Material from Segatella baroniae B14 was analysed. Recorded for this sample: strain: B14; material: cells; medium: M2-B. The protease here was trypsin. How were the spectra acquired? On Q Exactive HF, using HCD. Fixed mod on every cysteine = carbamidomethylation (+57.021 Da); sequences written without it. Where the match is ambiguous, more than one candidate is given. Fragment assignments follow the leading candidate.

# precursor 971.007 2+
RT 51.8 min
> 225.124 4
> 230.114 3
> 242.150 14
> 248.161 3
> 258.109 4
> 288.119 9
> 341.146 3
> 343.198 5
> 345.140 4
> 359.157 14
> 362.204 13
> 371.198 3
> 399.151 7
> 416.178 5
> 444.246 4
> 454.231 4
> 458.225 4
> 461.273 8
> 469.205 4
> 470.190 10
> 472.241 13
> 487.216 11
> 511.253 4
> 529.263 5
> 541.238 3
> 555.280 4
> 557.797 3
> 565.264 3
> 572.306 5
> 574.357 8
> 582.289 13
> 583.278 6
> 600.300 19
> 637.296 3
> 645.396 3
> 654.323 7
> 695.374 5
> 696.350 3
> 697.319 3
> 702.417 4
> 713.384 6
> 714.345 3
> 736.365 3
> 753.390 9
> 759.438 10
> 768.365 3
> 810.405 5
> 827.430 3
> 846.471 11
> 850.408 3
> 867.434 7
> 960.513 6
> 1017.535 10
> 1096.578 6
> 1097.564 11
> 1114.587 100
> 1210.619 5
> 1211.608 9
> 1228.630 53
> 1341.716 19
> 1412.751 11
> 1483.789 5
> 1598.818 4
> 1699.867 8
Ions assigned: y2 = 248.161 | y3 = 362.204 | y4 = 461.273 | y5 = 574.357 | y6 = 645.396 | y7 = 702.417 | y8 = 759.438 | y9 = 846.471 | y10 = 960.513 | y11 = 1017.535 | y12 = 1114.587 | y12²⁺ = 557.797 | y13 = 1228.630 | y14 = 1341.716 | y15 = 1412.751 | y16 = 1483.789 | y17 = 1598.818 | y18 = 1699.867 | b2 = 242.150 | b3 = 343.198 | b4 = 458.225 | b5 = 529.263 | b6 = 600.300 | b7 = 713.384 | b8 = 827.430 | y4-NH3 = 444.246 | y12-H2O = 1096.578 | y12-NH3 = 1097.564 | y13-H2O = 1210.619 | y13-NH3 = 1211.608 | b2-NH3 = 225.124 | b5-H2O = 511.253 | b6-H2O = 582.289 | b6-NH3 = 583.278 | b7-H2O = 695.374 | b8-NH3 = 810.405 | a6 = 572.306 | int. QT = 230.114 | int. DAA = 258.109 | int. TDA = 288.119 | int. QTD = 345.140 | int. TDAA = 359.157 | int. QTDA = 416.178
Proposed peptide: IQTDAAINPGNSGGALVNTK [high, 99%]
Modified residues: none | Chemical formula: C81H137N25O30 | Monoisotopic mass: 1939.9963 Da | Intensity explained: 80% | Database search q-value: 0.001 | Source protein: Probable periplasmic serine endoprotease DegP-like (htrA, D8DWJ3) | Protein positions: 221-240 | Species: Segatella baroniae | Specificity: one end was not made by the enzyme